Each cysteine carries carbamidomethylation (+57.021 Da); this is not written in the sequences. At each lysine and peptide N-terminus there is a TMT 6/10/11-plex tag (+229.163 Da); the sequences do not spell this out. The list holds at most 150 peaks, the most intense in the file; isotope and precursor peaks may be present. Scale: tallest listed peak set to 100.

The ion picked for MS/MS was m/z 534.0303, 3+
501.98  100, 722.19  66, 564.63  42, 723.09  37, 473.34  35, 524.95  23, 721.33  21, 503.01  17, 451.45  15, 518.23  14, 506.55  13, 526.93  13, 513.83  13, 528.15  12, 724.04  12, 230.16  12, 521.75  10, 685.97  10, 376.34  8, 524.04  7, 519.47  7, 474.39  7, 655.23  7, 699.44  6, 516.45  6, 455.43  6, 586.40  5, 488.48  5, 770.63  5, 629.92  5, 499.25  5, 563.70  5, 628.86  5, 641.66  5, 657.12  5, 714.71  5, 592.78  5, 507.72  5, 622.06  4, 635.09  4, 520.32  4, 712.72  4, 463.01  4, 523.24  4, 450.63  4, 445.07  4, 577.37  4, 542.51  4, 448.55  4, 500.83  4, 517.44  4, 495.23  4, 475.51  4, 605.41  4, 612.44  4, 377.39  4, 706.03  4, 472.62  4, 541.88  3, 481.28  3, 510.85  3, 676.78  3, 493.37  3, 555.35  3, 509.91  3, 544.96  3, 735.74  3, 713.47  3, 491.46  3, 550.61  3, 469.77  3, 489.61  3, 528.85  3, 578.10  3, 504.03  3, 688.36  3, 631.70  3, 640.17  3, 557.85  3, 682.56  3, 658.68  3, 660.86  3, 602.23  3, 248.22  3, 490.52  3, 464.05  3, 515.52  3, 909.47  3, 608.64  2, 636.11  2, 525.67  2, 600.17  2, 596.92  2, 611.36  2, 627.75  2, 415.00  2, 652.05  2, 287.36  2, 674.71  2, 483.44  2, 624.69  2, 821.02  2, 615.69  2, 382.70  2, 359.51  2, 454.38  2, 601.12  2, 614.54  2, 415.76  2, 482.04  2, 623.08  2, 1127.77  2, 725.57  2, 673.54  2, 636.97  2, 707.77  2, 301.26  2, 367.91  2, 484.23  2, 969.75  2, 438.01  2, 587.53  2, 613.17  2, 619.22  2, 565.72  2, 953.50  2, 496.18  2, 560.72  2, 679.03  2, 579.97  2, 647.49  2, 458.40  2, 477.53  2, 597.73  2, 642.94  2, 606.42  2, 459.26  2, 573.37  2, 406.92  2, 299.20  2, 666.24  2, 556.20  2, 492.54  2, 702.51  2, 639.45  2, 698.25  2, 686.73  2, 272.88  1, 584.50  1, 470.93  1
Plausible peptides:
#1 GSVLLAKPK 99%
Elemental formula: C66[13C]12H137N14[15N]3O17 | Precursor error: -0.1 ppm | Share of listed intensity explained: 14% | Backbone bonds with an ion: 5 of 8 | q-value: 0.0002 | Residues the ladder does not order: S2-L4, K7-P8
Peak annotations: 564.63 -> y6^2 or b7^2, 473.34 -> y2 or b3, 451.45 -> y4^2, 376.34 -> y1, 699.44 -> b5, 586.40 -> b4, 770.63 -> b6, 287.36 -> b1, 587.53 -> b4 isotope

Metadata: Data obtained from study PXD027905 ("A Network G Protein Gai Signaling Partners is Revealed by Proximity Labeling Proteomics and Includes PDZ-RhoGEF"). The sample under study is from Homo sapiens. The protease used was trypsin. Instrument and fragmentation method: Orbitrap Fusion, CID. The fragment scans are low resolution (about ±0.5 m/z).